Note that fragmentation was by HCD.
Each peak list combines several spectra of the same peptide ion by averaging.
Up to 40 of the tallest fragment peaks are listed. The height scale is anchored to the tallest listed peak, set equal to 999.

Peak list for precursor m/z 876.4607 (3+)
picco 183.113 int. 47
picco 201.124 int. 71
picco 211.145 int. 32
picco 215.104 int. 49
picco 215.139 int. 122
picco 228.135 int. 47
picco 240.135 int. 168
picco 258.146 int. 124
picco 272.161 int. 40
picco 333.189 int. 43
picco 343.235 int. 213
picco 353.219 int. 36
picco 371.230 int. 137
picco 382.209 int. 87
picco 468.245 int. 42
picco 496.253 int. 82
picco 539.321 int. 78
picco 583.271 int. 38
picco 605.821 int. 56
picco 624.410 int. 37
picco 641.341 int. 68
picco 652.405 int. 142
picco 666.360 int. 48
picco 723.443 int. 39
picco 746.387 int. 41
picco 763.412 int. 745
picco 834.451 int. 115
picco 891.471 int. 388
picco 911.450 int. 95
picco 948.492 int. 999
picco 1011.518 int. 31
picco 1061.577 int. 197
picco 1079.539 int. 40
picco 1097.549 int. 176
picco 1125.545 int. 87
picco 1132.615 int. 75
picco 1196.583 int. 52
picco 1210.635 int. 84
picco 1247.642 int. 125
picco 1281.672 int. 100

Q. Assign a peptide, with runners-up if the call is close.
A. VTGLPAIADDSGLAVDALGGAPGIYSAR
Estimated probability: 0.99

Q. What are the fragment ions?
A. 183.113 (b2-18) | 201.124 (b2) | 211.145 (internal LP) | 215.104 (internal VD) | 228.135 (internal LGG) | 240.135 (b3-18) | 258.146 (b3) | 272.161 (internal TGL) | 333.189 (y3) | 343.235 (a4) | 353.219 (b4-18) | 371.230 (b4) | 382.209 (y7^2+) | 468.245 (internal PAIAD) | 496.253 (y4) | 539.321 (b6) | 583.271 (internal PAIADD) | 624.410 (a7) | 652.405 (b7) | 666.360 (y6) | 723.443 (b8) | 746.387 (y7-17) | 763.412 (y7) | 834.451 (y8) | 891.471 (y9) | 948.492 (y10) | 1061.577 (y11) | 1079.539 (b12-18) | 1097.549 (b12) | 1132.615 (y12) | 1210.635 (b13) | 1247.642 (y13) | 1281.672 (b14)